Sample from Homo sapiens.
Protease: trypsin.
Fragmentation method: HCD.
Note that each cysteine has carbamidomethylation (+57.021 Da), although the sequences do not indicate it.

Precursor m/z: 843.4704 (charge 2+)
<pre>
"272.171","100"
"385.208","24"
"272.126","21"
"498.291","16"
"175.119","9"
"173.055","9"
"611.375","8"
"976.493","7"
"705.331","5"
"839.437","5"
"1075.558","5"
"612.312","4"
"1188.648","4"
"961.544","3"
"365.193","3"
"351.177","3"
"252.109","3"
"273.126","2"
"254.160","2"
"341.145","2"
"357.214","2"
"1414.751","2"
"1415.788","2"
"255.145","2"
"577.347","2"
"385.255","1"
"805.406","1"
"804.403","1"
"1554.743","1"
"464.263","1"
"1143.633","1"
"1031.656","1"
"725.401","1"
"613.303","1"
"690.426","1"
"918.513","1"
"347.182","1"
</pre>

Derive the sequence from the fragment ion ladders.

The precursor has m/z 843.4704 and charge 2+, which gives a neutral mass of 1684.926 Da.

y ions read from the C-terminal end; the starting point is water plus a proton (19.018):
y1 175.119: +156.101 = R
y2 272.171: +97.052 = P
y 612.312: +340.141 = residues left unassigned
y 839.437: +227.125 = tentatively A + R, or L/I + N, or Q + V, order unknown
y 976.493: +137.056 = H
y 1075.558: +99.065 = V
y 1188.648: +113.090 = L/I
Interval from the last y ion to the full peptide (MH+): 497.29 = residues left unassigned

For the b series, read from the N-terminus and start from a proton (1.007):
b 173.055: +172.048 = tentatively D + G, order unknown
b 272.126: +99.071 = V
b 385.208: +113.082 = L/I
b 498.291: +113.083 = L/I
b 611.375: +113.084 = L/I
b 961.544: +350.169 = residues left unassigned

Joining the ladders at b 961.544 and y 839.437: 114.04 = N
Joining the ladders at b 961.544 and y 612.312: 113.08 = L/I

Combined: {172.048}VLLLVHNL{340.141}PR. These steps give only the mass of each gap. L is written for L/I.

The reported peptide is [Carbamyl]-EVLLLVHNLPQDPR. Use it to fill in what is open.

172.048 Da is [Carbamyl]-E, whose residues add up to 172.048.
340.141 Da is PQD, whose residues add up to 340.138.
Total: 1684.926 Da calculated, 1684.926 Da from the precursor.

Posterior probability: 0.99
Assigned peaks:
b_1 173.055
y_1 175.119
int HN 252.109
y_2-H2O 254.160
y_2-NH3 255.145
b_2 272.126
y_2 272.171
int PQD 341.145
int VHN 351.177
a_3 357.214
int HNL 365.193
b_3 385.208
int LVHN 464.263
b_4 498.291
b_5 611.375
y_5 612.312
y_7 839.437
b_8 961.544
y_8 976.493
y_9 1075.558
y_10 1188.648